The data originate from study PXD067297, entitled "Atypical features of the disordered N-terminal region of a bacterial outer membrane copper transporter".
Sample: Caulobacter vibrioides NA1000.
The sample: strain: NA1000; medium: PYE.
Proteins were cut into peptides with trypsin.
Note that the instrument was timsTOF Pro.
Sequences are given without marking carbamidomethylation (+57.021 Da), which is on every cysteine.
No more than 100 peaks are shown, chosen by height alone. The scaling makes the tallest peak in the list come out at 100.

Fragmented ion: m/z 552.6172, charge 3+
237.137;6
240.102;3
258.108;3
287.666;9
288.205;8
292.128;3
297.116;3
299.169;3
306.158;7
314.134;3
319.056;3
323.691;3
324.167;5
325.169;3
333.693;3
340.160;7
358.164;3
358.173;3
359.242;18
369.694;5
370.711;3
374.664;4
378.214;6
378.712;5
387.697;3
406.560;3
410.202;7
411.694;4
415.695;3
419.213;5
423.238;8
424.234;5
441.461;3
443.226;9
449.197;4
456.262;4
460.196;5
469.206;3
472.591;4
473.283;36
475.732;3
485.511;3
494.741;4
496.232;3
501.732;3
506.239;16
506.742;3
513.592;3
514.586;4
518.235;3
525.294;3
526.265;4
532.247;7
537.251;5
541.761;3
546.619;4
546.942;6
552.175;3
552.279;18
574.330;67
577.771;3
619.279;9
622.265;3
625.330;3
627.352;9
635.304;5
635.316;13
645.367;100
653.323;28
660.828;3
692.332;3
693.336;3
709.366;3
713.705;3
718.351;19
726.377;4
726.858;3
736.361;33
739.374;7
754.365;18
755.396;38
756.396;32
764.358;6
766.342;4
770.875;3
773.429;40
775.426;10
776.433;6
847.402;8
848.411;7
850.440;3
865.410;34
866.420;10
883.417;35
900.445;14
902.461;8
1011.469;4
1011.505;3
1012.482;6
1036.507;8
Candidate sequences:
1. VSHVETTEQATNALR 0.99
PTMs: none
Formula: C68H114N22O26
Theoretical neutral mass: 1654.8275 Da
Error: +1.4 ppm
Share of listed intensity explained: 60%
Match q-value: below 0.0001
Protein: Transcriptional regulatory protein FlbD (flbD, P17899)
Position in protein: 27-41
Measured neutral mass: 1654.830 Da
Peak labels: 258.108 EQ internal, 287.666 y5^2, 288.205 y2, 299.169 NAL internal, 306.158 b3-H2O, 324.167 b3, 358.173 ATNA internal, 359.242 y3, 378.214 y7-H2O^2, 378.712 y7-H2O^2 M+1, 423.238 b4, 443.226 y8-NH3^2, 456.262 y4-NH3, 473.283 y4, 506.239 b9^2, 506.742 b9^2 M+1, 541.761 b10^2, 546.619 prec-H2O^3, 546.942 prec-NH3^3, 574.330 y5, 625.330 a6, 627.352 y6-H2O, 635.316 b6-H2O, 645.367 y6, 653.323 b6, 726.377 y13-H2O^2, 726.858 y13-NH3^2, 736.361 b7-H2O, 754.365 b7, 773.429 y7, 865.410 b8-H2O, 866.420 b8-H2O M+1, 883.417 b8, 902.461 y8, 1011.469 b9